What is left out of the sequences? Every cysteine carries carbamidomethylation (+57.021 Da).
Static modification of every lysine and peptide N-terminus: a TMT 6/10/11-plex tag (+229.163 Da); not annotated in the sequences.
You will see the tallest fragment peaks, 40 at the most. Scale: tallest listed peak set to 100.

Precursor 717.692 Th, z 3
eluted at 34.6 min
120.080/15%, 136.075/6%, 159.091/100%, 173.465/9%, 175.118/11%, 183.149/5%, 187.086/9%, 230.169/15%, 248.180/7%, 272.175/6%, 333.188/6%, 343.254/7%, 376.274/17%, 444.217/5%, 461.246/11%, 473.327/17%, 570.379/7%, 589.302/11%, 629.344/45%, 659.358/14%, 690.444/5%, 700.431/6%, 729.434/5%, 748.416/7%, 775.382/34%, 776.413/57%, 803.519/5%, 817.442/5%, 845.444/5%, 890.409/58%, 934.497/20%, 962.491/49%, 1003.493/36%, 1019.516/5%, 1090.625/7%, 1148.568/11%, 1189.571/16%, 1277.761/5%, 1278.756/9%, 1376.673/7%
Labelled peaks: 175.12: y1 | 333.19: y3 | 461.25: y4 | 589.30: y5 | 775.38: y6 | 890.41: y7 | 1003.49: y8 | 1189.57: y9 | 629.34: b4 | 776.41: b5 | 962.49: b6 | 1148.57: b7 | 1376.67: b9 | 444.22: y4-NH3 | 748.42: a5 | 934.50: a6 | 120.08: Imm-F | 159.09: Imm-W | 230.17: tag ion
Sequence: QGVDFWWIDWQQGTR (prob. 99%)
Modified residues: only the fixed ones
Chemical formula: C98[13C]4H140N25[15N]O26
Matched intensity: 76%
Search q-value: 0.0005
Source protein: alpha-glucosidase (CTHT_0031850, G0S4V9)
Taxon: Chaetomium thermophilum
Observed mass: 2150.054 Da
Stretches of unproven order: Q1-D4, G13-T14

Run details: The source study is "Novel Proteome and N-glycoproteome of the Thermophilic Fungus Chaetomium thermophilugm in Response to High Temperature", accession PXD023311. Derived from Thermochaetoides thermophila. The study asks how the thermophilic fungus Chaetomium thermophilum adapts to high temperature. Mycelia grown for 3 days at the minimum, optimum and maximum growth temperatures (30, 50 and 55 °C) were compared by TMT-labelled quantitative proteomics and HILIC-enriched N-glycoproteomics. Recorded for this sample: strain: CGMCC 3.17990; material: mycelium; medium: CCM medium; time: 3 days growth; temperature: 30, 50 and 55 °C mixed in one TMT set; fraction: 14. Proteins were cut into peptides with trypsin. The fragmentation method was HCD, and the measurements were made on Q Exactive Plus.